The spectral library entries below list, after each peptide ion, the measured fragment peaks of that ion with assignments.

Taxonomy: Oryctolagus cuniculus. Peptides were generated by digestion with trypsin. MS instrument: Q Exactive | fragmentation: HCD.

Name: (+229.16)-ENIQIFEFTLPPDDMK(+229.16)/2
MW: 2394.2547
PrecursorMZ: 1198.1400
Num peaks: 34
119.832 20
176.160 18
228.271 31
230.170 68 tag ion
236.510 20
324.758 25
336.328 19
337.430 23
359.212 34 b1
400.116 21
473.255 44 b2
497.276 22
497.314 24
507.317 37 y2
508.669 22
586.341 36 b3
618.400 19
622.341 29 y3
626.558 21
714.401 96 b4
790.123 28
827.482 47 b5
914.037 26
931.471 100 y6
974.548 29 b6
1066.301 27
1329.901 26
1452.393 26
1959.587 24
1979.768 27
2086.607 30
2153.096 35
2217.100 26
2260.723 33
Estimated confidence: 0.99

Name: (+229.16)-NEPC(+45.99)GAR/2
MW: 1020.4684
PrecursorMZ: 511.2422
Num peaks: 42
110.072 29
112.087 15 imm. R-NH3
115.087 10
116.071 22
121.309 8
141.066 8
158.092 42 y1-NH3
175.119 100 y1
177.467 9
187.108 11
188.159 12
200.150 14
230.170 52 tag ion
242.822 8
286.075 8
286.151 12 y3-NH3
289.025 9
302.934 10
303.177 11 y3
304.079 8 int PC(+45.99)G
316.218 19 a1
344.213 35 b1
375.115 11 int PC(+45.99)GA
435.146 12 y4-NH3
445.261 39 a2
469.251 14
471.254 11
471.708 8
473.254 83 b2
523.936 11
530.951 10
532.199 28 y5-NH3
549.228 55 y5
570.305 14 b3
609.438 10
719.304 13 b4
776.325 37 b5
789.895 11
847.326 11
864.348 41
926.440 9
1037.339 10
Estimated confidence: 0.98

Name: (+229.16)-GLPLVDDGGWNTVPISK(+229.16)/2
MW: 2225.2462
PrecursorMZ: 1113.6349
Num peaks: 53
110.071 3
121.711 3
159.092 30 imm. W
173.149 4
183.149 10 int LP-CO
186.153 3
188.159 3
197.901 3
199.261 3
211.144 14 int LP
230.170 70 tag ion
248.180 5
259.196 9 a1
287.191 49 b1
310.212 8 int PLV
372.281 51 a2
376.275 20 y1
400.275 76 b2
425.239 7 int PLVD
453.340 4
463.307 37 y2
468.040 3
497.329 8 b3
498.864 4
503.186 4
566.561 3
576.388 4 y3
582.417 14 a4
585.978 3
590.636 4
610.412 21 b4
645.427 5
673.444 100 y4
681.485 7 a5
709.481 14 b5
772.511 5 y5
824.507 18 b6
845.054 3
939.533 10 b7
962.711 3
987.603 6 y7
1053.571 6 b9
1211.651 5
1239.657 4 b10
1278.115 5
1340.879 4
1342.618 4
1353.695 8 b11
1405.686 3
1454.746 4 b12
1998.617 4
2075.393 4
2159.565 4
Estimated confidence: 0.99